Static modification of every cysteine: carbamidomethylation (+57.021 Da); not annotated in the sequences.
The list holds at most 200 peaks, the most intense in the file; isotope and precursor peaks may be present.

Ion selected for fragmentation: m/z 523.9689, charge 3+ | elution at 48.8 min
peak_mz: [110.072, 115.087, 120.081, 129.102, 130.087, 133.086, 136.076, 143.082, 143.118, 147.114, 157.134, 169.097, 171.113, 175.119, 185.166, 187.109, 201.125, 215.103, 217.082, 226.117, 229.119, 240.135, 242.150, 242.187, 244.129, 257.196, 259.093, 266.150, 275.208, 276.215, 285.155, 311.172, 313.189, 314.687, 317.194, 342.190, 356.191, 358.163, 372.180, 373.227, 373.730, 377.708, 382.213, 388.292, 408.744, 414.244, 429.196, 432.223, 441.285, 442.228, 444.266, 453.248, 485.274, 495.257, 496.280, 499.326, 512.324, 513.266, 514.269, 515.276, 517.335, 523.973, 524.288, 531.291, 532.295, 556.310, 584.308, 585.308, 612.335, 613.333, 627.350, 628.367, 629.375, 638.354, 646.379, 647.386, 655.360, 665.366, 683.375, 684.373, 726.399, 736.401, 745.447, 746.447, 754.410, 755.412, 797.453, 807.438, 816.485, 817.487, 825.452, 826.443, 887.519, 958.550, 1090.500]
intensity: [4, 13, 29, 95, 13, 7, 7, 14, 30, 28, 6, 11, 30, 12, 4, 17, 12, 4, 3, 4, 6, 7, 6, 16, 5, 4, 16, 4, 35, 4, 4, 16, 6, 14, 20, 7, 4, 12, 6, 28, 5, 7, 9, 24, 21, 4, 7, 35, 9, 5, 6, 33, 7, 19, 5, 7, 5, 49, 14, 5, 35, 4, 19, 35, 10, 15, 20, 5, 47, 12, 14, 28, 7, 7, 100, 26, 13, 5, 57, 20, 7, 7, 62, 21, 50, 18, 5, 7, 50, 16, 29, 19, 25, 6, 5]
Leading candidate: (+27.99)-GIDKAVAAAVEELKK
Est. probability: 0.85
Lower-ranked matches: another sequence or form, probability 0.15
Monoisotopic mass: 1568.8774 Da
Intensity explained: 71%
Measured neutral mass: 1568.885 Da
Residues the ladder does not order: G1-K4
Matched peaks:
  147.114 y1+
  275.208 y2+
  388.292 y3+
  517.335 y4+
  646.379 y5+
  745.447 y6+
  373.227 y6++
  816.485 y7+
  408.744 y7++
  887.519 y8+
  444.266 y8++
  958.550 y9+
  442.228 b4+
  513.266 b5+
  612.335 b6+
  683.375 b7+
  342.190 b7++
  754.410 b8+
  377.708 b8++
  825.452 b9+
  129.102 y1-H2O+
  130.087 y1-NH3+
  257.196 y2-H2O+
  499.326 y4-H2O+
  628.367 y5-H2O+
  314.687 y5-H2O++
  495.257 b5-H2O+
  665.366 b7-H2O+
  736.401 b8-H2O+
  807.438 b9-H2O+
  171.113 a2+
  485.274 a5+
  797.453 a9+
  115.087 int. AA-CO
  143.082 int. AA
  201.125 int. ID-CO
  229.119 int. ID
  242.150 int. AVA
  242.187 int. LK
  244.129 int. DK
  259.093 int. EE
  313.189 int. AVAA
  358.163 int. VEE
  372.180 int. EEL
  429.196 int. AVEE
  373.730 y6++ M+1
  514.269 b5+ M+1
  515.276 b5+ M+2
  613.333 b6+ M+1
  629.375 y5-H2O+ M+1
  647.386 y5+ M+1
  684.373 b7+ M+1
  746.447 y6+ M+1
  755.412 b8+ M+1
  817.487 y7+ M+1

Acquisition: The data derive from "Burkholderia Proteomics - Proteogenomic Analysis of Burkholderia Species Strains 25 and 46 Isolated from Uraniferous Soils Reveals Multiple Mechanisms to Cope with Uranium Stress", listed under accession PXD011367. The sample was prepared from Burkholderia sp. H5.7(2011). Sample details: strain: SRS-46; genome: SAMN08567954; material: cells; treatment: untreated (no uranium); dose: 0 µM uranium; time: 1 day; medium: 4 M medium with 0.04% yeast extract. Protease: trypsin. Measurements were performed with Q Exactive as the instrument.